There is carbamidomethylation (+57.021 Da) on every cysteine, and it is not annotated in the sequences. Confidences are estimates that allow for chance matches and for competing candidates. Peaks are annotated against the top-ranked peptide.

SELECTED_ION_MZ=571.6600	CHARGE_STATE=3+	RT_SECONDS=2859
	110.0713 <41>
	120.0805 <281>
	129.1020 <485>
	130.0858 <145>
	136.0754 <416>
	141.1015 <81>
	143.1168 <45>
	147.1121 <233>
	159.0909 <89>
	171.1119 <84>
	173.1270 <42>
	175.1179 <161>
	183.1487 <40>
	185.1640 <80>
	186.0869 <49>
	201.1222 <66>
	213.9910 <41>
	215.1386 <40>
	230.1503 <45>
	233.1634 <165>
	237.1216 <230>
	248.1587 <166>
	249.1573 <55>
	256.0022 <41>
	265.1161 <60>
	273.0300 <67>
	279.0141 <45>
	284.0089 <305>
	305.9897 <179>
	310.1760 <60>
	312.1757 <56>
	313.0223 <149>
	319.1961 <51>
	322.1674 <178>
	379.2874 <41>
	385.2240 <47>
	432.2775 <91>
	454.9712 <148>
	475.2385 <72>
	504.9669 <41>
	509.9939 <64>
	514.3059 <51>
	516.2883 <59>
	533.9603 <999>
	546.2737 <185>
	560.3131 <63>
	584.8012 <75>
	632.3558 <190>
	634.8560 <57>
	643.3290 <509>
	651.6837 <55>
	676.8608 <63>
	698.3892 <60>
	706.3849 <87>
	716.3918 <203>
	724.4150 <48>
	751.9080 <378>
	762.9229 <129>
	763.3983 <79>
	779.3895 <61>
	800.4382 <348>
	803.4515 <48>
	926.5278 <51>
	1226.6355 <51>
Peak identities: y1+ = 147.1121, y2+ = 248.1587, y3+ = 319.1961, y4+ = 432.2775, y6+ = 632.3558, y7+ = 763.3983, y11++ = 634.8560, y12++ = 716.3918, y13++ = 751.9080, y14++ = 800.4382, y14+++ = 533.9603, y1-H2O+ = 129.1020, y1-NH3+ = 130.0858, y2-H2O+ = 230.1503, a2+ = 183.1487, Imm-H = 110.0713, Imm-Y = 136.0754
Potential peptides:
  IPAYHRVIMAELATK - fairly high, 90%
PTMs: none; Elemental formula: C78H129N21O20S; Monoisotopic mass: 1711.9443 Da; Matched intensity: 46%; Backbone bonds with an ion: 10 of 14; Protein: Nicotinamide/nicotinic acid mononucleotide adenylyltransferase 1 (NMNAT1, Q9HAN9); Organism: Homo sapiens; Measured neutral mass: 1711.958 Da; Order not fixed by the main ion series: H5-I8, A10-E11

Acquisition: The sample under study is from Homo sapiens. How were the ions fragmented? By HCD.